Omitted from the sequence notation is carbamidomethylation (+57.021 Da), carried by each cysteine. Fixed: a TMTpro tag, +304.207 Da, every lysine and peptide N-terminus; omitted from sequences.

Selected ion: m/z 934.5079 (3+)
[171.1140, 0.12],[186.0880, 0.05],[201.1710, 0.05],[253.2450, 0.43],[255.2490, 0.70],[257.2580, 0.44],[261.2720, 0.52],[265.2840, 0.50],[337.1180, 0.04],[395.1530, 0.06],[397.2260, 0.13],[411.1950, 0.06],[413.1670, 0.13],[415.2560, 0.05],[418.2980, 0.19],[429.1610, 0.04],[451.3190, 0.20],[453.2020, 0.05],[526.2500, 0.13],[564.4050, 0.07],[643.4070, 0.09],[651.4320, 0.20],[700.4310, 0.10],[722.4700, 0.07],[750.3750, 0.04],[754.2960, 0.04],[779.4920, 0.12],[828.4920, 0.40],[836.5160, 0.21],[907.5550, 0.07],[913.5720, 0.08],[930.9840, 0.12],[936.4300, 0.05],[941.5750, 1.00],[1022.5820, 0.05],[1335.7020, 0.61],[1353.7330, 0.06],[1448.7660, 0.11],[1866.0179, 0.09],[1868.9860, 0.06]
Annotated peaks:
186.09 → internal-QG
413.17 → internal-PEGE
418.30 → b1
429.16 → internal-PTDD
451.32 → y1
526.25 → internal-PEGEL
564.41 → y2
643.41 → b3
651.43 → y3
700.43 → b4
722.47 → y4
779.49 → y5
828.49 → b5
836.52 → y6
907.56 → y7
930.98 → y16 2+
941.58 → b6
1022.58 → y8
1335.70 → y11
1353.73 → b10
What it could be:
* LPQGQLPEGELPTDDAGGASIK (almost certain)
PTMs: only the fixed ones; Formula: C110[13C]14H203N27[15N]4O41; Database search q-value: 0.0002; Precursor neutral mass: 2800.502 Da; Order not shown by the fragments: P2-Q3, P7-E10, P12-D14

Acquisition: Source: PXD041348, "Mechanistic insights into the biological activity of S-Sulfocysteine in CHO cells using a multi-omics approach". The sample was obtained from Cricetulus griseus. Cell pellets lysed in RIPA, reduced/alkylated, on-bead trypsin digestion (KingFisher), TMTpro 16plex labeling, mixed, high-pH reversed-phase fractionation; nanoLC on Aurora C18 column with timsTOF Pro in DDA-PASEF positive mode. Protein cleavage by trypsin. Data were collected on timsTOF Pro.